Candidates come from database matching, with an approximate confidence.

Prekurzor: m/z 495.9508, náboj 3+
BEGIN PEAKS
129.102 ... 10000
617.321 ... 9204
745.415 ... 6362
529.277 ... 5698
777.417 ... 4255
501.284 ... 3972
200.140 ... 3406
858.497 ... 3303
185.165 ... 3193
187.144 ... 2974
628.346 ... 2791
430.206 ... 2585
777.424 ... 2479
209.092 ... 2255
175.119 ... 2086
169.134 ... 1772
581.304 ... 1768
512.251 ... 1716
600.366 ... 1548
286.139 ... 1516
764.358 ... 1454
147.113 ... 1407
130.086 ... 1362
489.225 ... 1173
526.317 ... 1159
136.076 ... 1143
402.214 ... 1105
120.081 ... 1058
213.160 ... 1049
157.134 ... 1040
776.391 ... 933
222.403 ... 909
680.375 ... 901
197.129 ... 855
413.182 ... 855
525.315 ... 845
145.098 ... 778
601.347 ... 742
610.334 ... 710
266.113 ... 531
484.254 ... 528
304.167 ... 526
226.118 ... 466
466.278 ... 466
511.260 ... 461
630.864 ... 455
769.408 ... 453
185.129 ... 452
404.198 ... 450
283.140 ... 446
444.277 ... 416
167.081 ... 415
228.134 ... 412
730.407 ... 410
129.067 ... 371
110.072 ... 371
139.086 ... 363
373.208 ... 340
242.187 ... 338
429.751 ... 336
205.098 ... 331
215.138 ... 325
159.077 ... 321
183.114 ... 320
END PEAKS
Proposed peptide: KN[Ammonia-loss]GFVVIKGRPC[Carbamidomethyl]K (confidence 0.75); other (confidence 0.25)
Observed mass: 1484.831 Da
Matched peaks:
129.102 → y1-H2O+
617.321 → y5+
745.415 → y6+
529.277 → b5+
501.284 → a5+
858.497 → y7+
185.165 → internal-VI-CO
628.346 → b6+
430.206 → b4+
209.092 → b2-NH3+
512.251 → b5-NH3+
147.113 → y1+
130.086 → y1-NH3+
402.214 → a4+
120.081 → imm. F
213.160 → internal-VI
413.182 → b4-NH3+
610.334 → b6-H2O+
266.113 → b3-NH3+
304.167 → internal-GFV
226.118 → b2+
511.260 → b5-H2O+
630.864 → y11++
404.198 → y3+
283.140 → b3+
373.208 → y6++
242.187 → internal-IK
429.751 → y7++
205.098 → internal-GF

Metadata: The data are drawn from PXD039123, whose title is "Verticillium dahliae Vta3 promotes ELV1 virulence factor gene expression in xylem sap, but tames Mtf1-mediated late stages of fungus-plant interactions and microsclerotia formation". Source species: Verticillium dahliae JR2. Sample conditions: strain: JR2; material: mycelium; medium: potato dextrose medium; time: 5 days growth; extract: GFP-Trap pull-down eluate. Cleavage enzyme: trypsin. Analysis was carried out on Q Exactive HF. Multiply charged fragments may be listed at their singly charged m/z, since the data were charge-deconvoluted.